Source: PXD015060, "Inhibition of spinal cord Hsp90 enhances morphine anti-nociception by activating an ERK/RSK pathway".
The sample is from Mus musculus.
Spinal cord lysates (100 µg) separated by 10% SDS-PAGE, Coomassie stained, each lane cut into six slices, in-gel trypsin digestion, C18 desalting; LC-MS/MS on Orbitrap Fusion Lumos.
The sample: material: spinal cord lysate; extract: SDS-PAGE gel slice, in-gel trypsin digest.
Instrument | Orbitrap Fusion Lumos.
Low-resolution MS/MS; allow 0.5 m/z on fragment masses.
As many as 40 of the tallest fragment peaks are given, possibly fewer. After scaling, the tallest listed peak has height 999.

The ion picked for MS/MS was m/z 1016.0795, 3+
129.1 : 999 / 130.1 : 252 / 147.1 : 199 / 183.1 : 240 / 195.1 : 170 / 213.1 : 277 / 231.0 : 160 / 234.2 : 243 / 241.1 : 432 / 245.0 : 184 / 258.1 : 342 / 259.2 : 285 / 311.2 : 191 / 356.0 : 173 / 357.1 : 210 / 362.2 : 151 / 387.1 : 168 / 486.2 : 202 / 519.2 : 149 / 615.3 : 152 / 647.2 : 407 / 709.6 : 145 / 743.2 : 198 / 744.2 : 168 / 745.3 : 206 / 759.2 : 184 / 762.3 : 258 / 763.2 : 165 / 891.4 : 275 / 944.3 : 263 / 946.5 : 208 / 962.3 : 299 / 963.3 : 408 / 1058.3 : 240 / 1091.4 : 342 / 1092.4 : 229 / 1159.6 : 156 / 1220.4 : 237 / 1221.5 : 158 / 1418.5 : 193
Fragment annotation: no ion series assigned
Likeliest peptide: unidentified